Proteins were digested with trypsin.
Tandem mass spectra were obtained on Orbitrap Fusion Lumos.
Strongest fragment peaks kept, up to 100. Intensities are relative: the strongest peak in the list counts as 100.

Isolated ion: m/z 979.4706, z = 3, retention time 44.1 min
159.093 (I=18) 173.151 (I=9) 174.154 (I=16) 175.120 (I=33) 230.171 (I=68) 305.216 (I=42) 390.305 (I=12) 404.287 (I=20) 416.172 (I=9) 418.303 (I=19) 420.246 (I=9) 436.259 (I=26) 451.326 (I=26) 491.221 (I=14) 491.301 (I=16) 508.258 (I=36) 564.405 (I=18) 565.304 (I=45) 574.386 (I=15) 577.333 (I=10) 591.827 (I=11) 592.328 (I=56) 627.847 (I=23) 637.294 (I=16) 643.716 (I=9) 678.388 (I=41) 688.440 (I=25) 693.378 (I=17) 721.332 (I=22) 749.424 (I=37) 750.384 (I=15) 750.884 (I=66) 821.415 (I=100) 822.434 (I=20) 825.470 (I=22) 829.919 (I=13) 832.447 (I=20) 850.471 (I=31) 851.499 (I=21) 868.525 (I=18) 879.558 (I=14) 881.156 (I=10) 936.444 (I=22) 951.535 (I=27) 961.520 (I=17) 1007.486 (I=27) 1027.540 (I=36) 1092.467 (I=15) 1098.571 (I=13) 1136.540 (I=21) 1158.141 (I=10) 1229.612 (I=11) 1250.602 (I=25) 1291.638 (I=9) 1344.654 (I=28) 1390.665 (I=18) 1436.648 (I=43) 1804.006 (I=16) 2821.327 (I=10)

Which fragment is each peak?
159.09 [imm(W)]; 175.12 [y1]; 305.22 [cleaved tag]; 491.22 [y4-NH3]; 491.30 [b3²⁺]; 508.26 [y4]; 592.33 [b5²⁺]; 627.85 [b6²⁺]; 637.29 [y5]; 693.38 [b7²⁺]; 750.38 [y6]; 750.88 [b8²⁺]; 821.42 [y7]; 936.44 [y8]; 1007.49 [y9]; 1136.54 [y10]; 1436.65 [y12]

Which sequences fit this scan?
[+304.2071]-K[+304.2071]EDSDAMDWNEADALEFGER, 99%

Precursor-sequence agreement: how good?
Expected m/z 979.4670; deviation +3.7 ppm.

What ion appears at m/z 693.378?
That's b7²⁺ at m/z 693.378, in other words the first 7 residues (KEDSDAM), charge 2+.

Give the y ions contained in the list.
y1, y4, y5, y6, y7, y8, y9, y10 and y12.

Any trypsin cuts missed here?
Missed cleavages: 1; C-terminal to K1.